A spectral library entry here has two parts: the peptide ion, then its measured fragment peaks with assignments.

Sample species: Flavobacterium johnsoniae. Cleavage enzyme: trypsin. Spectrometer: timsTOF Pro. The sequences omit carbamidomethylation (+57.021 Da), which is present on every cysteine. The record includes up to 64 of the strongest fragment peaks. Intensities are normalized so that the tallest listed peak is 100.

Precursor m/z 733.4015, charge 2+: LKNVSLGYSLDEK
276.155 7 (y2+)
278.156 9
355.162 7
409.229 4
427.298 6
430.193 4
443.178 5
465.251 7
521.255 4
521.295 6
542.328 9 (b5+)
545.334 7
563.762 10
591.295 8 (y5+)
599.352 8
613.640 3
645.398 1
651.834 7 (b12-NH3++)
677.347 2
679.355 4
735.516 2
754.364 3 (y6+)
811.377 8 (y7+)
907.460 2
964.350 6
1009.381 4
1011.486 5 (y9+)
1012.503 4
1014.489 4
1028.163 7
1030.566 2
1098.428 3
1110.562 9 (y10+)
1190.638 3 (b11+)
1224.610 8 (y11+)
1225.645 8
1465.790 100 (parent+)
ID confidence: 99%

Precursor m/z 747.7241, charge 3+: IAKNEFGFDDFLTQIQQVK
212.101 11
242.152 12
244.090 13
246.178 15 (y2+)
331.061 15
357.215 12 (y3-NH3+)
363.218 33
371.212 11
383.702 15
421.189 13
431.209 21
436.149 12
473.281 10
502.299 18 (y4+)
504.181 11
530.249 12
542.737 16
556.308 11 (b5+)
569.767 12
579.789 16
582.213 13
591.288 13
596.250 15
615.383 41 (y5+)
637.845 13
669.355 12
677.330 12
685.345 13
686.842 16
690.774 16
695.290 23
705.346 12
722.081 16
730.376 17
736.857 11
743.437 44 (y6+)
743.621 15
746.041 19
753.373 14
778.876 11
805.398 13
820.913 17
827.919 15
829.460 16
844.491 100 (y7+)
869.457 20
899.411 11
907.476 15 (b8+)
912.035 21
912.475 11
913.969 11
918.469 11
927.465 11
950.113 18
957.567 68 (y8+)
960.430 14
968.973 16
977.935 15
999.510 11
1000.481 17
1064.539 11 (y18++)
1137.532 18 (b10+)
1203.047 12
1284.592 97 (b11+)
ID confidence: 99%

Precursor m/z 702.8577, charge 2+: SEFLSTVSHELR
217.082 6 (b2+)
233.125 9
301.145 11
317.220 6
379.193 5
406.172 5
423.226 9
427.747 6
455.740 8 (y8-H2O++)
459.286 7
464.745 9 (y8++)
465.186 6
477.234 5 (b4+)
489.271 5
503.215 5
518.277 6
522.286 7
554.290 10
564.269 5 (b5+)
571.295 5
578.814 8
592.806 9
594.983 4
595.315 8
596.331 6
611.805 7
624.336 6
641.331 28 (y5+)
642.380 7
648.314 9
650.836 6 (y11-NH3++)
658.329 9
659.843 7
671.864 7
677.334 9
693.840 5
696.354 8
698.348 5
704.858 9
743.345 6
758.392 6
772.389 5
805.402 6
806.409 13
840.391 6
841.429 6
841.451 22 (y7+)
842.499 5
849.408 6
856.465 5
894.456 5
897.427 6
928.488 6 (y8+)
928.512 5
1034.540 6
1039.414 6
1041.561 13 (y9+)
1042.548 12
1052.550 5
1117.503 9 (b10+)
1119.595 6
1153.612 5
1188.634 7 (y10+)
1404.702 100 (parent+)
ID confidence: 99%

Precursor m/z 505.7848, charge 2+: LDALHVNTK
230.120 6
248.152 7
300.155 43 (b3+)
322.184 7
333.170 5
343.175 5
344.194 4 (y3-H2O+)
345.176 5 (y3-NH3+)
350.218 10 (LHV internal)
362.200 26 (y3+)
386.231 8
392.192 4
409.213 4
437.211 5 (DALH internal)
440.236 4 (y8-H2O++)
440.728 6 (y8-NH3++)
457.266 7
461.271 25 (y4+)
464.261 5 (LHVN internal)
468.244 4
469.269 5
474.253 6
483.773 6
488.284 7
496.778 7 (parent-H2O++)
497.281 13 (parent-NH3++)
498.254 7
522.301 3 (a5+)
523.311 6
537.288 5
550.301 20 (b5+)
580.316 4 (y5-H2O+)
592.321 6
598.326 78 (y5+)
628.327 6
636.342 5
649.363 11 (b6+)
651.374 4
674.325 4
678.386 4
680.338 5
683.328 6
689.327 8
711.419 40 (y6+)
713.397 4
715.369 6
720.363 4
734.388 5
751.376 11
764.407 16
764.444 4 (y7-H2O+)
766.417 9
768.385 4
782.452 62 (y7+)
783.443 25
823.413 8
848.439 4
858.389 5
865.451 6
876.417 10
881.461 4
897.482 65 (y8+)
1010.558 100 (parent+)
1012.541 12
ID confidence: 99%